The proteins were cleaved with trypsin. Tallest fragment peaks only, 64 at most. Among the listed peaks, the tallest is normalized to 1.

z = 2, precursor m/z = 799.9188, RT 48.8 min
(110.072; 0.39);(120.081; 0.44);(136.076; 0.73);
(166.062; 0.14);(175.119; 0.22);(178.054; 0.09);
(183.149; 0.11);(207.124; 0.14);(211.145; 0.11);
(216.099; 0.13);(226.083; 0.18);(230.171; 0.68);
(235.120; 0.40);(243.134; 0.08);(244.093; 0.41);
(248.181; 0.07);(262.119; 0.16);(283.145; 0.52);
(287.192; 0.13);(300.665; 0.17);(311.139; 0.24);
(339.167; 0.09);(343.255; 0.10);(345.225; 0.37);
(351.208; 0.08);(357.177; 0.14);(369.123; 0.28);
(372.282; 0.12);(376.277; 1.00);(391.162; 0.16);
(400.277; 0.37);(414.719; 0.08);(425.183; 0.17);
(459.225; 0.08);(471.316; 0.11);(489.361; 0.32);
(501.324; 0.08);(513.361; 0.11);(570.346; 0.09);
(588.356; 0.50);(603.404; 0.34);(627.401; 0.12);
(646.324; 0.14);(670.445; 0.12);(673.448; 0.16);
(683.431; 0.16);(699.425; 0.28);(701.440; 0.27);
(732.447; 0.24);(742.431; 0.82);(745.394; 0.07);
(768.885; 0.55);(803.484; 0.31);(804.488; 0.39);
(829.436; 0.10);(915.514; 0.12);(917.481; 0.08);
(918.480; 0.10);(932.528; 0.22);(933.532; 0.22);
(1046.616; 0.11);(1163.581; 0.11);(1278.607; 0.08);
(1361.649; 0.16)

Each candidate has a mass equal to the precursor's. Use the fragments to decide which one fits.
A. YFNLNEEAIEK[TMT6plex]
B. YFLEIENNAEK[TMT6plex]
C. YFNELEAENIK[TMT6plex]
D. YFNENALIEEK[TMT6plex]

C. Per candidate, the matched b and y ions number 3 for A, 2 for B, 8 for C and 3 for D.

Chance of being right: 99%
Assigned peaks: 376.277: y1 +K[TMT6plex] | 489.361: y2 +I | 603.404: y3 +N | 732.447: y4 +E | 803.484: y5 +A | 932.528: y6 +E | 311.139: b2 +YF | 425.183: b3 +N | 283.145: a2 | 339.167: int(NEL-H2O) | 357.177: int(NEL) | 391.162: int(FNE) | 120.081: immonium F | 136.076: immonium Y | 230.171: cleaved tag | 933.532: y6 13C